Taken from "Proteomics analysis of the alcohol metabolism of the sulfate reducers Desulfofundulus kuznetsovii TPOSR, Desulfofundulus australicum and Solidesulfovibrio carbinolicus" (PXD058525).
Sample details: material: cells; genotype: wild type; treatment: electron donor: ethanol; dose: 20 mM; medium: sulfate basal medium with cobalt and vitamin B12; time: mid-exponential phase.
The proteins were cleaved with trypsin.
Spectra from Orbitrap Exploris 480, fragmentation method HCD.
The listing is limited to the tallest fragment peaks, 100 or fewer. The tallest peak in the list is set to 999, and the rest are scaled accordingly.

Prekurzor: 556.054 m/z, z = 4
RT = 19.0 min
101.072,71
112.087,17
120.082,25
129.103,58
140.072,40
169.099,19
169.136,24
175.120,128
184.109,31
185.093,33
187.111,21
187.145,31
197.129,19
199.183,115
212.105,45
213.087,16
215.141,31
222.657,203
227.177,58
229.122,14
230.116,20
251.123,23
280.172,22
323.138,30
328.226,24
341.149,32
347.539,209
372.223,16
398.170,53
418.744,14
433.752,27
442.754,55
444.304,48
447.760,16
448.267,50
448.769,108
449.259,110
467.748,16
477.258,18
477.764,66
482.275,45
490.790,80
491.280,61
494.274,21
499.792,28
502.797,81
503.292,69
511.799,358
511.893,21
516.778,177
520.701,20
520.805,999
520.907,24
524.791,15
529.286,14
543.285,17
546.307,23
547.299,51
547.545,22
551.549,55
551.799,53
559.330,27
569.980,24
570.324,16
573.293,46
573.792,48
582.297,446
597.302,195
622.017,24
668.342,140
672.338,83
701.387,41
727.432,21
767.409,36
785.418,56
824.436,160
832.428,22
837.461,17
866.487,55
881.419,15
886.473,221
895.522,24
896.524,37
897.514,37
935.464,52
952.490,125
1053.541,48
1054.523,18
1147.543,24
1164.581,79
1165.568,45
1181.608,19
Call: QTQGVALRPDDPRLDDLRR
Est. probability: 0.90
Not ruled out: none
PTMs: none | Chemical formula: C92H157N33O31 | Matched intensity: 51% | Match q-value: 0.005 | Neutral mass: 2220.187 Da | Order taken from the database: Q1-T2, G4-V5, L7-D11, P12-D15, L17-R18
Assigned peaks:
* 101.072 = a(1)+
* 112.087 = immonium R-NH3
* 175.120 = y(1)+
* 212.105 = b(2)-H2O+
* 213.087 = b(2)-NH3+
* 222.657 = y(3)++
* 229.122 = internal LD
* 230.116 = b(2)+
* 280.172 = y(4)++
* 341.149 = b(3)-NH3+
* 347.539 = y(8)+++
* 398.170 = b(4)-NH3+
* 418.744 = b(8)-H2O++
* 444.304 = y(3)+
* 482.275 = internal LRPD
* 511.799 = y(8)-H2O++
* 520.805 = y(8)++
* 524.791 = b(10)-H2O++
* 546.307 = y(13)+++
* 551.549 = prec-H2O++++
* 551.799 = prec-NH3++++
* 559.330 = y(4)+
* 569.980 = y(14)+++
* 582.297 = b(11)-H2O++
* 597.302 = internal PRLDD
* 622.017 = y(16)+++
* 837.461 = b(8)-NH3+
* 1164.581 = b(11)-NH3+
* 1181.608 = b(11)+
Likely interfering peptide: IITIDGPAGAGK/2 at m/z 556.82, with b(2)+ 227.177, b(3)+ 328.226, y(8)+ 672.338, y(9)+ 785.418, y(10)+ 886.473